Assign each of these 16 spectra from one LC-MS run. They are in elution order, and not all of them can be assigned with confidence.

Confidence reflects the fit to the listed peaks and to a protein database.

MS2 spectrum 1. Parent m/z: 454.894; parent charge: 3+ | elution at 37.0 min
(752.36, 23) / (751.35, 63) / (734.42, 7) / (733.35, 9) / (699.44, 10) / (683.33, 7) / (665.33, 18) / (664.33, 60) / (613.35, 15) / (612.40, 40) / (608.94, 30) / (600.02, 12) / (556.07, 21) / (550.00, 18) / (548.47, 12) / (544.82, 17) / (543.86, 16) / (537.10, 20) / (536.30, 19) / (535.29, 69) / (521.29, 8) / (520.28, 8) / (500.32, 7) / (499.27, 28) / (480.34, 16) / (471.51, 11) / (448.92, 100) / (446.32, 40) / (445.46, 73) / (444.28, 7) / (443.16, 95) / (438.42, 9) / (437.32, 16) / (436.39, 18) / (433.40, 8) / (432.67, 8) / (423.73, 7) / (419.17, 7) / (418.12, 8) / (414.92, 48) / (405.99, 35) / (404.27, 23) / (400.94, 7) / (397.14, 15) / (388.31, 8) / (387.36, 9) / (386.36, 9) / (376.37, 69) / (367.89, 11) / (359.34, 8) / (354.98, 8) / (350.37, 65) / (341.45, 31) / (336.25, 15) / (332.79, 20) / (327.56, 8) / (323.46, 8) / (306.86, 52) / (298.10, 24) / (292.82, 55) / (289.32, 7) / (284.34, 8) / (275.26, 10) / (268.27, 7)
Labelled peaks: y2 +QK 275.26, y3 +E 404.27, y4 +M 535.29, y4^2 268.27, y5 +E 664.33, y5^2 332.79, y6 +S 751.35, y6^2 376.37, y7^2 +L 432.67, b4 499.27, b5 +L 612.40, b5^2 306.86, b6 +S 699.44, b6^2 350.37, b7^2 +E 414.92, b8^2 +M 480.34, b9^2 +E 544.82, b10^2 +Q 608.94, y7-H2O^2 423.73, precursor-H2O^3 448.92, b4 13C 500.32, y4 13C 536.30, b5 13C 613.35, y5 13C 665.33, y6 13C 752.36
Top hit: VRDQLSEMEQK (confident)
Modified residues: none
Explained intensity: 54%
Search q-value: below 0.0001

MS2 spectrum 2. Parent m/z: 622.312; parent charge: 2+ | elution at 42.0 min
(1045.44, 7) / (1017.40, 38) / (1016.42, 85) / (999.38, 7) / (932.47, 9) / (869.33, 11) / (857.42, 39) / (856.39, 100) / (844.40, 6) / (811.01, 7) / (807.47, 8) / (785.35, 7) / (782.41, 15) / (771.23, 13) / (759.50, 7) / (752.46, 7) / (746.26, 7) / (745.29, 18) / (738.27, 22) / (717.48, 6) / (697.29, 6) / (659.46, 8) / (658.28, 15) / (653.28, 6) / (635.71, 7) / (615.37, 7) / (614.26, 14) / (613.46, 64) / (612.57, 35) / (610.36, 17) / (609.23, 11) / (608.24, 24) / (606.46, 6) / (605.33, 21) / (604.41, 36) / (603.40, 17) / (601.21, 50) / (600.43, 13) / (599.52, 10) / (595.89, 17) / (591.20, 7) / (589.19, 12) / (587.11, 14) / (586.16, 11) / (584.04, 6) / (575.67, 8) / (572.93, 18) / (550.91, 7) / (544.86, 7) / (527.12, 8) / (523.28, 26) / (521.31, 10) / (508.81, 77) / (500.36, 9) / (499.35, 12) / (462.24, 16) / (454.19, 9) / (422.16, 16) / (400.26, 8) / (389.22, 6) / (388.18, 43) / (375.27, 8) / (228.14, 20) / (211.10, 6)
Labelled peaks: y3 +PMK 375.27, y4 +S 462.24, y6 +PV 658.28, y7 +T 759.50, y8 +P 856.39, y9 +C(+57.02) 1016.42, y9^2 508.81, y10^2 +Q 572.93, b2 +VQ 228.14, b3 +C(+57.02) 388.18, b5 +PT 586.16, b7 +PV 782.41, b8 +S 869.33, y9-NH3 999.38, b2-NH3 211.10, precursor-H2O^2 613.46, b3 13C 389.22, y8 13C 857.42, y9 13C 1017.40
Top hit: VQC(+57.02)PTPVSPMK (confident)
Modified residues: carbamidomethylation on C3
Explained intensity: 50%
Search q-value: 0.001

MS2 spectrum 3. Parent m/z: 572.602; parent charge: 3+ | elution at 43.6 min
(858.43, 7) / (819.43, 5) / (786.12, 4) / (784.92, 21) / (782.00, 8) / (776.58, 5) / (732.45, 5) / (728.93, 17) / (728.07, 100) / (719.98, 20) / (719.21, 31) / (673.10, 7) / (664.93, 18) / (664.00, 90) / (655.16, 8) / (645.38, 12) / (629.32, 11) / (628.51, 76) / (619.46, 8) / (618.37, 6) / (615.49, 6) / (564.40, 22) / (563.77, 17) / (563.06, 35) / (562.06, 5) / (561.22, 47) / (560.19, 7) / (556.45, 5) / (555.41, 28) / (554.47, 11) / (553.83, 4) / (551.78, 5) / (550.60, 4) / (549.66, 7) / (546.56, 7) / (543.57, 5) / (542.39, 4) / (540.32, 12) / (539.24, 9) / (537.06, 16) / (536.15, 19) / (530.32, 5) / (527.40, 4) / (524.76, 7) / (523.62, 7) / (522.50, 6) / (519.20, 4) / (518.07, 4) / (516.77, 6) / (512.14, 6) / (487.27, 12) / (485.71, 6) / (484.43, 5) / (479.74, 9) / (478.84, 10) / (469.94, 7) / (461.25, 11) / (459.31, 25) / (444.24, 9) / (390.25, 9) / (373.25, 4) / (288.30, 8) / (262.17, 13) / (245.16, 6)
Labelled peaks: y4 487.27, y5 +M 618.37, y6 +N 732.45, y7 +S 819.43, y8^2 +H 478.84, y9^2 +D 536.15, y11^2 +LA 628.51, y12^2 +A 664.00, y13^2 +Q 728.07, y14^2 +N 784.92, b2 +FN 262.17, b3 +Q 390.25, b4 +A 461.25, b6 +LA 645.38, b11^2 615.49, y11-H2O^2 619.46, b2-NH3 245.16, b4-NH3 444.24
Top hit: FNQALADHSNMTNPR (confident)
Modified residues: none
Explained intensity: 45%
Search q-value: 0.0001

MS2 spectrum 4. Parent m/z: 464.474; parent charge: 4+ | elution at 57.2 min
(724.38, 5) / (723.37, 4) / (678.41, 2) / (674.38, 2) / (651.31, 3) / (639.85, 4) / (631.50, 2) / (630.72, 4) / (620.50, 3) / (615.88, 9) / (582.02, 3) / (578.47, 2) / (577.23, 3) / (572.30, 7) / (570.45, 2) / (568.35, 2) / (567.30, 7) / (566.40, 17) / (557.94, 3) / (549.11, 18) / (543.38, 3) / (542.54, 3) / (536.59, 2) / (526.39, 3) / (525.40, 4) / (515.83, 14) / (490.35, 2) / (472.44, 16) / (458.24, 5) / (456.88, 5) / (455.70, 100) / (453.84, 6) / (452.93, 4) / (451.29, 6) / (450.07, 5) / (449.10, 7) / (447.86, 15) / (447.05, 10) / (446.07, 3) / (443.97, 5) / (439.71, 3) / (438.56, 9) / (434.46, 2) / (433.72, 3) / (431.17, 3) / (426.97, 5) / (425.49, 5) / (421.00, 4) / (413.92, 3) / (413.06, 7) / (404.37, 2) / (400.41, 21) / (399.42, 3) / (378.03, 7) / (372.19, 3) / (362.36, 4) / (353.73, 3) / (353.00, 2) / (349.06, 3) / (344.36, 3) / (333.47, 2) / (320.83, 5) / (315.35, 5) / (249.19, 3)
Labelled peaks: y8^2 472.44, y9^2 +S 515.83, y10^2 +T 566.40, y12^3 +SF 455.70, b5 577.23, b8-H2O^2 447.86
Top hit: KM(+15.99)DVSFTSPVFHSSNR (leaning)

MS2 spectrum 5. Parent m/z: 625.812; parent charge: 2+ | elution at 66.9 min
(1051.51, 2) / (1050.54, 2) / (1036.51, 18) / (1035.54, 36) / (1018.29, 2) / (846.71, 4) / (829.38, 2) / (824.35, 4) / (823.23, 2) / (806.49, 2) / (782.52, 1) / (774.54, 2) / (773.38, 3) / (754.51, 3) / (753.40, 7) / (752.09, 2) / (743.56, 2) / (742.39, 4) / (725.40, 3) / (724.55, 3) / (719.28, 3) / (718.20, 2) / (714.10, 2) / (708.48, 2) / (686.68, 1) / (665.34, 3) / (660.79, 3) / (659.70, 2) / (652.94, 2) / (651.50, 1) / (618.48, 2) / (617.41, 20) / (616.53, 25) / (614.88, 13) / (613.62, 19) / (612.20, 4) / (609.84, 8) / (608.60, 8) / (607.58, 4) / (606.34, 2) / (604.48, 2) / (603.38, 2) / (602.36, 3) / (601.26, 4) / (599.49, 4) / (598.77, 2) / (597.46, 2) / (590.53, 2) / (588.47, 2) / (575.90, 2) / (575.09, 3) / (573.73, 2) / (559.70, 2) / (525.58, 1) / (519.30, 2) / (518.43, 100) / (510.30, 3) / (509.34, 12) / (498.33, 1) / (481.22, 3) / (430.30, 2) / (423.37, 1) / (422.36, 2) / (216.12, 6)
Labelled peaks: y3 +FQK 422.36, y4 +S 509.34, y6 +ML 753.40, y9 +PNA 1035.54, y9^2 518.43, b2 +TN 216.12, b7 742.39, b8 +S 829.38, b5-NH3 481.22, b6-NH3 612.20, a6 601.26, precursor-H2O^2 616.53, y4 13C 510.30, b7 13C 743.56, y6 13C 754.51, y9 13C 1036.51
Top hit: TNPNAMLSFQK (confident)
Modified residues: none
Explained intensity: 59%
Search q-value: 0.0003

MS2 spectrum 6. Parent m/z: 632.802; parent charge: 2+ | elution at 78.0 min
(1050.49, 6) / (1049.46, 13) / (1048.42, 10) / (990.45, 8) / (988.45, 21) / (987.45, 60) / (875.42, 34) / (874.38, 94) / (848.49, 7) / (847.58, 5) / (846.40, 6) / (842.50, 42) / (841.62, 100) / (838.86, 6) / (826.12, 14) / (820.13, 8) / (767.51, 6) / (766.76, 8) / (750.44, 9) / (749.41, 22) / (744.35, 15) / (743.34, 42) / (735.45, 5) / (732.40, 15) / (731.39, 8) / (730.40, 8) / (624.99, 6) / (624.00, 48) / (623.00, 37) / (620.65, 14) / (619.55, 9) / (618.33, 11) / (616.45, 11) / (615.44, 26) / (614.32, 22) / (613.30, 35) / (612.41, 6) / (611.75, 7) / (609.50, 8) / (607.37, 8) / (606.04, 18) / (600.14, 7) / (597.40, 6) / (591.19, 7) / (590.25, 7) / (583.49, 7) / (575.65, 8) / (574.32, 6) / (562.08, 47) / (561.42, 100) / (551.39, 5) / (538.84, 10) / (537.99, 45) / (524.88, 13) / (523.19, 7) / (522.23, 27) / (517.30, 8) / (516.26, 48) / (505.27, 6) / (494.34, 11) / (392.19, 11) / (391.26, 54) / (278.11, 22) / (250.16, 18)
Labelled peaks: y4 516.26, y6 +LN 743.34, y7 +M 874.38, y8 +I 987.45, b2 +NY 278.11, b3 +I 391.26, b4 +M 522.23, b6 +LN 749.41, b7 +P 846.40, y5-H2O 612.41, y5-NH3 613.30, b4-NH3 505.27, b5-NH3 618.33, b6-H2O 731.39, b6-NH3 732.40, a2 250.16, a5 607.37, y8^2 or a4 494.34, precursor-H2O^2 624.00, b3 13C 392.19, y4 13C 517.30, b4 13C 523.19, y6 13C 744.35, b6 13C 750.44, y7 13C 875.42, y8 13C 988.45
Top hit: NYIMLNPEDR (confident)
Modified residues: none
Explained intensity: 49%
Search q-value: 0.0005

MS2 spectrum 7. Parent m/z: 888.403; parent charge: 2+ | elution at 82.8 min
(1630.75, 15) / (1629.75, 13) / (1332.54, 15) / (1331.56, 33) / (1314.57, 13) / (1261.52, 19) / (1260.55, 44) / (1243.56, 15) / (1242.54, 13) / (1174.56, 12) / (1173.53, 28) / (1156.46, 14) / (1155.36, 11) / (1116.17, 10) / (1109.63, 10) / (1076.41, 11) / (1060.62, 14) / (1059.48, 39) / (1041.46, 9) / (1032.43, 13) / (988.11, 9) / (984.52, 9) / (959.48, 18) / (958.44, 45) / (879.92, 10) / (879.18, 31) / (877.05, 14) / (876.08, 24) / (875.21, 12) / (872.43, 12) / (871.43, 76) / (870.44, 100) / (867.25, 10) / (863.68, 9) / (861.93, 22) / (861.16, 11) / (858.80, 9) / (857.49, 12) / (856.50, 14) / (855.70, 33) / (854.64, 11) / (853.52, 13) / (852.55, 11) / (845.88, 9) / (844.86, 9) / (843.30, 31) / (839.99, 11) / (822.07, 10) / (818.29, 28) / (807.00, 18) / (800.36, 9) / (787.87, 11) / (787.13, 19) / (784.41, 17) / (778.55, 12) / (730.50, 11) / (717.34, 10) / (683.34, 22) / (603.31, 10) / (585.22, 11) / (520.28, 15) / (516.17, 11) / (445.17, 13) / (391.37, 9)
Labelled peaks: y3 +MLK 391.37, y4 +E 520.28, y5 +Y 683.34, y6 +T 784.41, y7 +S 871.43, y8 +S 958.44, y9 +T 1059.48, y10 +N 1173.53, y11 +S 1260.55, y12 +A 1331.56, b4 445.17, b5 +A 516.17, b6 +S 603.31, b7 +N 717.34, b8 +T 818.29, b15 1629.75, y9-H2O 1041.46, y11-H2O 1242.54, y11-NH3 1243.56, y12-NH3 1314.57, b6-H2O 585.22, b8-H2O 800.36, b11-NH3 1076.41, precursor-H2O^2 879.18, y7 13C 872.43, y8 13C 959.48, y9 13C 1060.62, y10 13C 1174.56, y11 13C 1261.52, y12 13C 1332.54, b15 13C 1630.75
Top hit: DSLEASNTSSTYEMLK (confident)
Modified residues: none
Explained intensity: 54%
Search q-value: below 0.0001

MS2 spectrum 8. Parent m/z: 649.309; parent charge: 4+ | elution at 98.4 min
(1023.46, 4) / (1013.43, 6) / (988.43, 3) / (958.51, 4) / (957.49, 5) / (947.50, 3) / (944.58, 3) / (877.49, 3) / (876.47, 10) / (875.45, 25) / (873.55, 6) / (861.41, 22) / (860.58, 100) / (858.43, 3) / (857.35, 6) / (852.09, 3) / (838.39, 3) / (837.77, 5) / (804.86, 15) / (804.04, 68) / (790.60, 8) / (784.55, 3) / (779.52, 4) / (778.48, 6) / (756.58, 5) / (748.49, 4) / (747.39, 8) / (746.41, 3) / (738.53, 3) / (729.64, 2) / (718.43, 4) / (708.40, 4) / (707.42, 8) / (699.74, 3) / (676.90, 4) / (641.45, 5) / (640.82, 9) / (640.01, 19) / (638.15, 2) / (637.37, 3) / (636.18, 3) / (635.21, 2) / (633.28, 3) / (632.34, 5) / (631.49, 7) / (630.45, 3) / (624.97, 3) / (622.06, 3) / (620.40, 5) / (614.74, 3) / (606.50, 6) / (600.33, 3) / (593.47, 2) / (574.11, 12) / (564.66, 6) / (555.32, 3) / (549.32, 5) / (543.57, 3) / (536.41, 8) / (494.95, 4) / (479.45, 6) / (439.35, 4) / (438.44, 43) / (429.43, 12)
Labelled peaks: y5 549.32, y6 +A 620.40, y7 +S 707.42, y8 +A 778.48, y9 +P 875.45, y9^2 438.44, b13^2 804.04, b14^2 +I 860.58, b14^3 574.11, y7 13C 708.40, y9 13C 876.47
Top hit: THIDDWENC(+57.02)HLGQIPASAMVTAK (fairly confident)
Modified residues: carbamidomethylation on C9
Explained intensity: 51%
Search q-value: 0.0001

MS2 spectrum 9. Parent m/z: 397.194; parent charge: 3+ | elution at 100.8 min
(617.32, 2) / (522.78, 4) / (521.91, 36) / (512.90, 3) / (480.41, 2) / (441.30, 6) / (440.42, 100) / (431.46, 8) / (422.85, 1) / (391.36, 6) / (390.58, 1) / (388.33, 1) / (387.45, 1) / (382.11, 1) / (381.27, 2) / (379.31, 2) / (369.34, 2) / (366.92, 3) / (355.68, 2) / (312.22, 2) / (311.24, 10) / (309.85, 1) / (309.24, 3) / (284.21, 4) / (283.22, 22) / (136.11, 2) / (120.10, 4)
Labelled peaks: y3 +FSK 381.27, y4 +V 480.41, y5^2 +H 309.24, y6^2 +D 366.92, y7^2 +F 440.42, y8^2 +Y 521.91, b2 +FY 311.24, y7-H2O^2 431.46, y8-H2O^2 512.90, a2 283.22, precursor-H2O^3 391.36
Top hit: FYFDHVFSK (confident)
Modified residues: none
Explained intensity: 84%
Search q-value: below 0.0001

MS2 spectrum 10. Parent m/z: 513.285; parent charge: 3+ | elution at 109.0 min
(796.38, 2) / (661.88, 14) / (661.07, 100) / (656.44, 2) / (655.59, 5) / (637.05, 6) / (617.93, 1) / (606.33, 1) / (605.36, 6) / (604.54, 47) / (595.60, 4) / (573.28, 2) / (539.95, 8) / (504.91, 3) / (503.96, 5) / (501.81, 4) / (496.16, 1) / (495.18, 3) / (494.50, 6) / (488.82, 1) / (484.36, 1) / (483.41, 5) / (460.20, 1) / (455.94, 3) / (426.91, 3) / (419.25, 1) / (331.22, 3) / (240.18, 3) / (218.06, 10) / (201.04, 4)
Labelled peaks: y7^2 426.91, y8^2 +L 483.41, y9^2 +I 539.95, y10^2 +E 604.54, y11^2 +I 661.07, y12^3 +C(+57.02) 494.50, b2 +GC(+57.02) 218.06, b3 +I 331.22, b4 +E 460.20, b5 +I 573.28
Top hit: GC(+57.02)IEILNEVHLIK (fairly confident)
Modified residues: carbamidomethylation on C2
Explained intensity: 72%
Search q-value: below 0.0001

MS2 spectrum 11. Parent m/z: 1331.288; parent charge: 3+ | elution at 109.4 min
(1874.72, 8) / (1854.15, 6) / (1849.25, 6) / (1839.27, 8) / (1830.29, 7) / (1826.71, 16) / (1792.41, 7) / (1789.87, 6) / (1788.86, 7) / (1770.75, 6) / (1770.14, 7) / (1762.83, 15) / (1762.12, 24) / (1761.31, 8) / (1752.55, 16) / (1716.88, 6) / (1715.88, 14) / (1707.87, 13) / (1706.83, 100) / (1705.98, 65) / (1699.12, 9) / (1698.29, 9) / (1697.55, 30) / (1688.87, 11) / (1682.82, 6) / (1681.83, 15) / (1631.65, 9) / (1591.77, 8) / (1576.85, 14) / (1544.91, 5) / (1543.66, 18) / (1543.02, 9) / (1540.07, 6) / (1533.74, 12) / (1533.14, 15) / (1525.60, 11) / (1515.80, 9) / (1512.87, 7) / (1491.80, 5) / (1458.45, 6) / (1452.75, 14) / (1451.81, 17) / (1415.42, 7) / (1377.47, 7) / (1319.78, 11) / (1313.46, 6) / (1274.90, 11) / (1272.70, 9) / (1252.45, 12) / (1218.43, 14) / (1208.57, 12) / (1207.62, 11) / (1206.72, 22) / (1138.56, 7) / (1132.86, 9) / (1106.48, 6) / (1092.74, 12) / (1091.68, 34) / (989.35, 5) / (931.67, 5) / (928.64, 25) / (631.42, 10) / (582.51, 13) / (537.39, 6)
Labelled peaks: y6 631.42, y9 +PSI 928.64, y10 +Y 1091.68, y11 +D 1206.72, y22^2 1208.57, y23^2 +S 1252.45, y25^2 +HL 1377.47, y28^2 +GNC(+57.02) 1543.02, y31^2 +PND 1705.98, y32^2 +Q 1770.14, y33^2 +I 1826.71, y35^3 +GI 1274.90, b6 582.51, b15 1576.85, b24^2 1272.70, b28^2 1533.14, y28-H2O^2 1533.74, b32-H2O^2 1715.88, y10 13C 1092.74, y11 13C 1207.62
Top hit: LGGIIQPNDGNC(+57.02)HLSPDGMYTESSNQDYPSISQVAVK (fairly confident)
Modified residues: carbamidomethylation on C12
Explained intensity: 39%
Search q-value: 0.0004

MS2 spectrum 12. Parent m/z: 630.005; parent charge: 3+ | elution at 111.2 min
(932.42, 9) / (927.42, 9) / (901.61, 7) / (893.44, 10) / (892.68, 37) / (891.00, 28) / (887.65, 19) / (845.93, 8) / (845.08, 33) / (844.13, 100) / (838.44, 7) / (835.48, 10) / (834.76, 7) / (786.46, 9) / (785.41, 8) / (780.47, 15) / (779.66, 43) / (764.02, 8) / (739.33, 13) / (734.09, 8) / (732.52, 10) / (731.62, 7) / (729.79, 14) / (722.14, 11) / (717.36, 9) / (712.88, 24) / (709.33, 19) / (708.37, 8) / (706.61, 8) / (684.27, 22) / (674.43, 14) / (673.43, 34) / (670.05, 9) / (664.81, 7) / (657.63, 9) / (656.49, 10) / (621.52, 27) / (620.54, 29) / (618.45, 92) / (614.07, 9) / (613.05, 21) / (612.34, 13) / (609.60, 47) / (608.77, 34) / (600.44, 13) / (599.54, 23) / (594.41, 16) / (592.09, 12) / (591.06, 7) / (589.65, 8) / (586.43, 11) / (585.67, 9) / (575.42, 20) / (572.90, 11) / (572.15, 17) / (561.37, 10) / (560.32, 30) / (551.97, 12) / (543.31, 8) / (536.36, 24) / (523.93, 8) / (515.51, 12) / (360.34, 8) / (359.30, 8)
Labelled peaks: y5 560.32, y6 +L 673.43, y7 +I 786.46, y8 +D 901.61, y9^2 +K 515.51, y10^2 +I 572.15, y13^2 +QAT 722.14, y14^2 +D 779.66, y15^2 +E 844.13, y16^2 +S 887.65, b10^2 551.97, b11^2 +I 608.77, b12^2 +L 664.81, y5 13C 561.37, y6 13C 674.43
Top hit: NSEDQATIKDILTVVNK (confident)
Modified residues: none
Explained intensity: 31%
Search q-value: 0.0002

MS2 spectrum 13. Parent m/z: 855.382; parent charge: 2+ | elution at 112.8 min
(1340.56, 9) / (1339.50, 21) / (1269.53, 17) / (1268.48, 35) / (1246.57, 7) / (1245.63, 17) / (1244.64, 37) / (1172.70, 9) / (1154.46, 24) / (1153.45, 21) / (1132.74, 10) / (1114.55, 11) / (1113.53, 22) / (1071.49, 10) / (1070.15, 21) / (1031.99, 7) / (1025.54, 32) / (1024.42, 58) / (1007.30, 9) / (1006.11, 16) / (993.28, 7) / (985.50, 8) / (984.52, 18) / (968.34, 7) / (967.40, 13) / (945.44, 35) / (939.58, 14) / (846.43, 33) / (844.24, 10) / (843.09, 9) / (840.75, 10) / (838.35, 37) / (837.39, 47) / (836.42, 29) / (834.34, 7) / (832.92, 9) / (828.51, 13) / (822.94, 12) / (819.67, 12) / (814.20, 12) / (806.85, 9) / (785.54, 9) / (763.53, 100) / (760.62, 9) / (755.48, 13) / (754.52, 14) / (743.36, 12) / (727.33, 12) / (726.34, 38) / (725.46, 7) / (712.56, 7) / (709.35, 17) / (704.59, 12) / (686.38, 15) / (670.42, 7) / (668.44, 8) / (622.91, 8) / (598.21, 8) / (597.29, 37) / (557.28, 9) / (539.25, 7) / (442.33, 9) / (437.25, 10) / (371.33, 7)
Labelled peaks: y3 +FDR 437.25, y4 +C(+57.02) 597.29, y5 +E 726.34, y7 +IQ 967.40, y8 +G 1024.42, y9 +E 1153.45, y10 +D 1268.48, y11 +A 1339.50, y11^2 670.42, y12^2 +W 763.53, b3 +ALW 371.33, b4 +A 442.33, b5 +D 557.28, b6 +E 686.38, b7 +G 743.36, b9 +IQ 984.52, b10 +E 1113.53, y5-NH3 709.35, y6-H2O 836.42, b5-H2O 539.25, b7-H2O 725.46, precursor-H2O^2 846.43, y4 13C 598.21, y5 13C 727.33, y7 13C 968.34, b9 13C 985.50, y8 13C 1025.54, b10 13C 1114.55, y10 13C 1269.53, y11 13C 1340.56
Top hit: ALWADEGIQEC(+57.02)FDR (confident)
Modified residues: carbamidomethylation on C11
Explained intensity: 56%
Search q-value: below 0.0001

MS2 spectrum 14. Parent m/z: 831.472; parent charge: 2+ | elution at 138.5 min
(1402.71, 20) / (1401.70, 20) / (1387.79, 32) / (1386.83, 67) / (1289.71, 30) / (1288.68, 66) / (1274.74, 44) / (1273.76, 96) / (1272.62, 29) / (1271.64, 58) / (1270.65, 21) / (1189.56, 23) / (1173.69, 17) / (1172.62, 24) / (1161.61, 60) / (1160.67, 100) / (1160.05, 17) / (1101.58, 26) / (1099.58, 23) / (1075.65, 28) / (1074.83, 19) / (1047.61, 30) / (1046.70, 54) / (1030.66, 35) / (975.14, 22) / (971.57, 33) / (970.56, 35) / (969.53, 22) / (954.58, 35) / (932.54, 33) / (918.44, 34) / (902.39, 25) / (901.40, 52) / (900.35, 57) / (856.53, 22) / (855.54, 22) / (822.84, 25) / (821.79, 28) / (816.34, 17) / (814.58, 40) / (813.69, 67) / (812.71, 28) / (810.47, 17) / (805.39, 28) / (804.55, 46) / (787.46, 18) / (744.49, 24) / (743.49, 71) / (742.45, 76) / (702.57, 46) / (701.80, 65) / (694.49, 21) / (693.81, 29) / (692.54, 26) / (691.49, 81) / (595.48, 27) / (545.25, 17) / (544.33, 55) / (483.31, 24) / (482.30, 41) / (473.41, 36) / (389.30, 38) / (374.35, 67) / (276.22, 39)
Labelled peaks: y3 +LNK 374.35, y4 +V 473.41, y5 +A 544.33, y6 +F 691.49, y7 +I 804.55, y8 +Q 932.54, y9 +N 1046.70, y10 +N 1160.67, y11 +L 1273.76, y12 +I 1386.83, b2 +FQ 276.22, b3 +I 389.30, b10 1189.56, b11 +V 1288.68, y7-NH3 787.46, b8-NH3 954.58, b9-NH3 1101.58, b10-NH3 1172.62, y5 13C 545.25, y6 13C 692.54, y7 13C 805.39, y9 13C 1047.61, y10 13C 1161.61, b10-NH3 13C 1173.69, y11 13C 1274.74, b11 13C 1289.71, y12 13C 1387.79
Top hit: FQILNNQIFAVLNK (confident)
Modified residues: none
Explained intensity: 49%
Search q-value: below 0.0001

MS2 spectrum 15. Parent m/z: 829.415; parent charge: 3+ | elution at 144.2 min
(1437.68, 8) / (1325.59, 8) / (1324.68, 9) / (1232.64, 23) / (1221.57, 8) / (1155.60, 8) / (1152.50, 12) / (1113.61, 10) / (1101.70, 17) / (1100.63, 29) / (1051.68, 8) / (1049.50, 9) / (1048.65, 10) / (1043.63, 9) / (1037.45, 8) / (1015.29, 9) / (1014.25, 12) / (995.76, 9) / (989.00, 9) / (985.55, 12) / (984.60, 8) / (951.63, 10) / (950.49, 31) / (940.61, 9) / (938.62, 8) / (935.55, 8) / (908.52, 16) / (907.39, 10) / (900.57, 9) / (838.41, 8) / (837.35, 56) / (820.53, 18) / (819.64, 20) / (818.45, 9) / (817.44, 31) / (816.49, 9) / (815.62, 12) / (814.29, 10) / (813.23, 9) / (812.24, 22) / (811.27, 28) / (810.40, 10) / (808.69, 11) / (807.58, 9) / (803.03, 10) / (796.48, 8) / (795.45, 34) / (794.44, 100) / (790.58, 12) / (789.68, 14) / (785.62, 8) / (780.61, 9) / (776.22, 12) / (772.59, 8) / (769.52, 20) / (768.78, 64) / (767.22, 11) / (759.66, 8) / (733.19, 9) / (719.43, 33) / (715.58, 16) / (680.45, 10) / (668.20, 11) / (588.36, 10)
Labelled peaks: y7 837.35, y8 +L 950.49, b8 817.44, b12 1324.68, b13 +L 1437.68, b13^2 719.43, b14^2 +V 768.78, b18^2 989.00, b8 13C 818.45, y7 13C 838.41, y8 13C 951.63, b12 13C 1325.59
Top hit: TAVVFDPSNTYELVLPDDVTYK (fairly confident)
Modified residues: none
Explained intensity: 27%
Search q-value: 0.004

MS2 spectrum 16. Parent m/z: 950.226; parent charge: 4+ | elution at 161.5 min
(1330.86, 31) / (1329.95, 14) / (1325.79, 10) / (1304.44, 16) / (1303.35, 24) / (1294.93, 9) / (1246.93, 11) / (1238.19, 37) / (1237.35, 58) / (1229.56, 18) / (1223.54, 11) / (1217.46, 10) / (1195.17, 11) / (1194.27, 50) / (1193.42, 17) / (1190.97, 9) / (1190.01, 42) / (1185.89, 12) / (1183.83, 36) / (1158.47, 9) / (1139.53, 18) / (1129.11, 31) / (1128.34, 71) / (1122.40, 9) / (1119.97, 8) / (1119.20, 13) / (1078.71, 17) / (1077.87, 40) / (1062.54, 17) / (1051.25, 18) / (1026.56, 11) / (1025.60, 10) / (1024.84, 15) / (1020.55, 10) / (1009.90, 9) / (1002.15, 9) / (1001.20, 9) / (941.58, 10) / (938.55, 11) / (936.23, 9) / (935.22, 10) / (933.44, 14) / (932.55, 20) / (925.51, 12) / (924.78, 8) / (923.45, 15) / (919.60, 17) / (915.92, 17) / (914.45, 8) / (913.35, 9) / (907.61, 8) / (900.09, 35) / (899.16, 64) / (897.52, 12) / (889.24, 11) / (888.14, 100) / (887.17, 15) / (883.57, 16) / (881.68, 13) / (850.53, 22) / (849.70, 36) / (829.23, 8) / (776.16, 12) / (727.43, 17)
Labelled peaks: y15^2 849.70, y16^2 +V 899.16, y19^2 +DEI 1077.87, y20^2 +T 1128.34, y22^2 +SM 1237.35, b7 727.43, b9 +GL 897.52, b10 +E 1026.56, b11 +L 1139.53, b12 +W 1325.79, b19^2 1051.25
Top hit: MTPINAVGLELWSMTDEIVFDNFLVTDDKGVAEK (fairly confident)
Modified residues: none
Explained intensity: 28%
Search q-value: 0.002

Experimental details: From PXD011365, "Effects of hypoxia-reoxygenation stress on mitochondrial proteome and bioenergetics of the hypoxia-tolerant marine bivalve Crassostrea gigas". The specimen is from Magallana gigas. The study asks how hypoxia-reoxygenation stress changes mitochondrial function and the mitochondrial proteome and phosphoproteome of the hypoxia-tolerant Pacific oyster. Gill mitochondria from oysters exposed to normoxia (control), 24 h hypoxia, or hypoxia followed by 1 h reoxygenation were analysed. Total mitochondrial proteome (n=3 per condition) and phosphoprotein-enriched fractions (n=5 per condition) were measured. Recorded for this sample: material: gill mitochondria; extract: phosphoprotein-enriched mitochondrial proteins. Digested with trypsin. Peptide fragmentation: CID. Low-resolution MS/MS; allow 0.5 m/z on fragment masses.